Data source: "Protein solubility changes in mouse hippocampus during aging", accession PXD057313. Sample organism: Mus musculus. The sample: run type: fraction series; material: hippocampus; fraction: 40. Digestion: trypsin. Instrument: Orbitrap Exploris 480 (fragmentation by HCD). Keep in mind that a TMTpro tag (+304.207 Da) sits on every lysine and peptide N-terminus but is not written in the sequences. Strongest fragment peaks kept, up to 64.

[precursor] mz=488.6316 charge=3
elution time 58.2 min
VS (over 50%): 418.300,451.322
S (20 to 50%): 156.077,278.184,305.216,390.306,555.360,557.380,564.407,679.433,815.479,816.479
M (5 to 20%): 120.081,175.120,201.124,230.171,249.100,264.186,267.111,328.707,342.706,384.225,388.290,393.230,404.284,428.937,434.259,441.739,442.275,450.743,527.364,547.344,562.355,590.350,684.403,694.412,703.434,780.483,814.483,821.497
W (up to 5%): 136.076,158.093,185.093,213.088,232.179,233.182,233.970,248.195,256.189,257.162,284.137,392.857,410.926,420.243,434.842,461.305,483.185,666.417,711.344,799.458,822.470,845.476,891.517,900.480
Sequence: HLEESIK (85%)
Mods: only the fixed ones
Chemical formula: C53[13C]14H112N12[15N]4O19
Calculated mass: 1462.8641 Da
Mass error: +6.1 ppm
Explained intensity: 33%
Cleavages seen: 5 of 6
From protein: CDK5 regulatory subunit-associated protein 2 (Cdk5rap2, Q8K389)
Taxon: Mus musculus
Order not shown by the fragments: E4-S5
Ion assignments: 451.322 y1, 278.184 b2(2+), 564.407 y2, 555.360 b2, 305.216 whole tag, 342.706 b3(2+), 780.483 y4, 450.743 b5(2+), 527.364 a2, 442.275 b1, 684.403 b3, 441.739 b5-18(2+), 900.480 b5, 891.517 y5-18